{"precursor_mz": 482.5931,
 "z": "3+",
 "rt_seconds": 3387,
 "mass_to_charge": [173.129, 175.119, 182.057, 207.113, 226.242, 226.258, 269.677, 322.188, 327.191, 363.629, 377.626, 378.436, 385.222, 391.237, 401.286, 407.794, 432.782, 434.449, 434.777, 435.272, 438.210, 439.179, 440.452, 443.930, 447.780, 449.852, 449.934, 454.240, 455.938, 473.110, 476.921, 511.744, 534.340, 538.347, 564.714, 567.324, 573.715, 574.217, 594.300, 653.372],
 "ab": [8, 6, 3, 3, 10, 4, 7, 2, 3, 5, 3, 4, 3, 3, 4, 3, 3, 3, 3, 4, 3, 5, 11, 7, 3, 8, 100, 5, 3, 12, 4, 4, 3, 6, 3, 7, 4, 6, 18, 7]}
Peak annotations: 449.934 parent-H3PO4+++; 269.677 y4++; 653.372 y5+; 567.324 b5-H3PO4+; 538.347 y4+; 175.119 y1+; 454.240 b4-H3PO4+; 401.286 y3+; 476.921 parent-NH3+++; 447.780 y7++; 391.237 y6++; 327.191 y5++; 385.222 b3+
Proposed peptides:
1) RLDS(ph)IKDHLLR (near certain)
Mods: phosphorylation on S4
Calculated mass: 1444.7552 Da
Precursor error: +1.6 ppm
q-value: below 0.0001
Measured neutral mass: 1444.757 Da

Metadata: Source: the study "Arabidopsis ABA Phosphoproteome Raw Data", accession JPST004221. Derived from Arabidopsis thaliana. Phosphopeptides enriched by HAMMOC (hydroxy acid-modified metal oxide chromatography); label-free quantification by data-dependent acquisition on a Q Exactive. Recorded for this sample: strain: Col-0; genotype: wild type; material: shoot; treatment: abscisic acid (ABA); dose: 50 µM; time: 90 min; extract: phosphopeptide enrichment (HAMMOC). Protease: trypsin. The fragmentation method was HCD, and the measurements were made on Q Exactive.